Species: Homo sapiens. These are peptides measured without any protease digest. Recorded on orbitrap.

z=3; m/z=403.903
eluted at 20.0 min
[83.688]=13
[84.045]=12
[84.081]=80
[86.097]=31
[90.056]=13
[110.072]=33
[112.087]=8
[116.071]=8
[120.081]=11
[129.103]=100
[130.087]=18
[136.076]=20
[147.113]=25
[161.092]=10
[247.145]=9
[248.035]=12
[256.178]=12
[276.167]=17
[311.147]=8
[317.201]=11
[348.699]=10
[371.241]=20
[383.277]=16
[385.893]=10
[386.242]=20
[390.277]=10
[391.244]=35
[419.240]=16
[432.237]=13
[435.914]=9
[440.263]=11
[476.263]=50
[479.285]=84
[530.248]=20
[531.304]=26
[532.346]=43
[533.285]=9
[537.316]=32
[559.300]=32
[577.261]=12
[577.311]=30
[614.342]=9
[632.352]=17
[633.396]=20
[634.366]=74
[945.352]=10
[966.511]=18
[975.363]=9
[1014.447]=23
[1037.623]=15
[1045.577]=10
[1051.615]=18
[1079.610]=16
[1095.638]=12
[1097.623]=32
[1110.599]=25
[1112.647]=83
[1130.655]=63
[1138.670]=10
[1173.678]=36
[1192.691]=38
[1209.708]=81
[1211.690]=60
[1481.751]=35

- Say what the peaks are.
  [(147.113, "y1+ +K"), (532.346, "y5+"), (633.396, "y6+ +T"), (317.201, "y6++"), (256.178, "b2+ +RV"), (419.240, "b3+ +Y"), (476.263, "b4+ +G"), (577.311, "b5+ +T"), (129.103, "y1-H2O+"), (130.087, "y1-NH3+"), (559.300, "b5-H2O+"), (1045.577, "b10-H2O+"), (391.244, "a3+"), (84.081, "immonium K-NH3"), (112.087, "immonium R-NH3"), (136.076, "immonium Y")]

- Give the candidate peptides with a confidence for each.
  {"RVYGTTGTKVK": 0.99}